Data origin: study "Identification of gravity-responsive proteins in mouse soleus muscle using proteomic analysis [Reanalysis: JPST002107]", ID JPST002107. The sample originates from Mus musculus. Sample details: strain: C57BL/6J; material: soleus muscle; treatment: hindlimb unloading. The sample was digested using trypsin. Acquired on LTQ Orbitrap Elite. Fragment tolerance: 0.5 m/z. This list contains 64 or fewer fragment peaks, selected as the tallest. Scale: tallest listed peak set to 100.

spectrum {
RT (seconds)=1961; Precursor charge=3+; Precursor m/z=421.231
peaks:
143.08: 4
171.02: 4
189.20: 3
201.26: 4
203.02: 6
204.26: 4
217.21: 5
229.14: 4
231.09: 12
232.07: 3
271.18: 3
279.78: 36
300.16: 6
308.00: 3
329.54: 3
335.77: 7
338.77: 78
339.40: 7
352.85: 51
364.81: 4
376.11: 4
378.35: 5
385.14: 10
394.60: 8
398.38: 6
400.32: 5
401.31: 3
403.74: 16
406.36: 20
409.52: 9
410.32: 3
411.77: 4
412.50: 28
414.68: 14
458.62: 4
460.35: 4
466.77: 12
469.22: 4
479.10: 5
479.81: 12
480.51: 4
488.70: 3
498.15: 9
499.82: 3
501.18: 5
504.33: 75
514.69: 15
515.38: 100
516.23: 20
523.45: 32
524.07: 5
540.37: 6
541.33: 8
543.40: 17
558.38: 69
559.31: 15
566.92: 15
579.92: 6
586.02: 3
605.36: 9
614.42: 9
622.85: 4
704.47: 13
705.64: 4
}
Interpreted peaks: y_4^2 231.09; y_5^2 +P 279.78; y_8^2 +KFV 466.77; y_9^2 +L 523.45; b_2 +SE 217.21; b_5 +LKF 605.36; b_6 +V 704.47; b_6^2 352.85; y_5-17 541.33; a_2 189.20; y_5 or b_10^2 558.38; b_6 isotope 705.64
Matches:
#1 SELKFVPKGEQ: 95%
PTMs: none | Chemical formula: C57H92N14O18 | Monoisotopic mass: 1260.6714 Da | Explained intensity: 29% | Source protein: Small muscular protein (Smpx, Q9DC77) | Protein's organism: Mus musculus